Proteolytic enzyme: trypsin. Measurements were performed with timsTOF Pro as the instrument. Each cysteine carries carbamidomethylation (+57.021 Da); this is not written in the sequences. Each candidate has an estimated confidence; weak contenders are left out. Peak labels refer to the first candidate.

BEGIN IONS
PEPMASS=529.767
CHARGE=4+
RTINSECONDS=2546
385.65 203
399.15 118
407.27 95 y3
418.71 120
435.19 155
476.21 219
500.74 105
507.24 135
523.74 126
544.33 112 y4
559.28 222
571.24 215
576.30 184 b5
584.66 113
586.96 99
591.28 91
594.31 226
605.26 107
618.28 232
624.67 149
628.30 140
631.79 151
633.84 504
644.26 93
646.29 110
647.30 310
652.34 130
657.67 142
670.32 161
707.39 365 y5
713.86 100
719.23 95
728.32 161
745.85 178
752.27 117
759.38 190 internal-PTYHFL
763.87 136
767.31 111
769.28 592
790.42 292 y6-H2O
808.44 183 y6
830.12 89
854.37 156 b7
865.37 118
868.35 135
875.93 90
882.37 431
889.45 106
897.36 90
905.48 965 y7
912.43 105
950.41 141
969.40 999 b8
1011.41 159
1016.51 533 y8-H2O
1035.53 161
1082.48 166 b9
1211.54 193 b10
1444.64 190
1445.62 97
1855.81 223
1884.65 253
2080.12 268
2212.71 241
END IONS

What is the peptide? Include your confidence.
TVTHHYDDIEPTYHFLK (probable)